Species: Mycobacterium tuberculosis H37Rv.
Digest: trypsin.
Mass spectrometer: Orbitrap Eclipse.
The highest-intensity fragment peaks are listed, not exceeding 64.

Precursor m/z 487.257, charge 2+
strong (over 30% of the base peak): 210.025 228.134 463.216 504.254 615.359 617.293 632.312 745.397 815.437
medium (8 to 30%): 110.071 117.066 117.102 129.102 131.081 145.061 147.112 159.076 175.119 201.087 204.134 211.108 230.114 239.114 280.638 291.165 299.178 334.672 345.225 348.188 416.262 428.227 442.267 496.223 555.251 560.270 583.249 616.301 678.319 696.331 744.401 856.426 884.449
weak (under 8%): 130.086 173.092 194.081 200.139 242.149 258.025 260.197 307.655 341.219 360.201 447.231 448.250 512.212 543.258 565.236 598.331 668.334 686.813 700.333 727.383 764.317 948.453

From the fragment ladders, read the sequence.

Taking the precursor at m/z 487.257 with its charge of 2+, we get a neutral mass of 972.499 Da.

The y ions, taken from the C-terminus, build up from water plus a proton (19.018):
y1 175.119: +156.101 = R
y3 345.225: +170.106 = possibly A + V, or G + L/I
y4 416.262: +71.037 = A
y6 615.359: +199.097 = possibly A + Q
y7 744.401: +129.042 = E
y8 815.437: +71.036 = A
Delta (MH+ - last y): 158.07 = possibly A + S, or G + T

b fragments, read from the N-terminus, starting with one proton (1.007):
b2 159.076: +158.069 = possibly A + S, or G + T
b3 230.114: +71.038 = A
b 700.333: +470.219 = a stretch that the mass alone does not identify
Between the last b ion and the whole peptide (MH+ - H2O): 255.16 = possibly R + V

Joining the ladders at b 700.333 and y 345.225: 71.04 = A
Joining the ladders at b 700.333 and y 175.119: 99.06 = V

These singly charged ions give only part of the sequence: (158.069 Da)AE(199.097 Da)AAVR.

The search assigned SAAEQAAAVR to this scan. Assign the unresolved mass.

SA weighs 158.069, for the gap of 158.069.
QA weighs 199.096, for the gap of 199.097.
The whole peptide comes to 972.499 Da, against 972.499 measured.

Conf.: 99%
What each peak is:
a2 131.081
b2 159.076
y1 175.119
b3 230.114
internal AAV 242.149
y3 345.225
y4 416.262
y6-NH3 598.331
y6 615.359
b8 700.333
y7 744.401
y8 815.437
Apparently also in the isolation window: VQLQGSAGGR, charge 2, m/z 486.77; its peaks: b2 228.134, b3 341.219, y4 360.201, y5 447.231, y6 504.254, y7 632.312, y8 745.397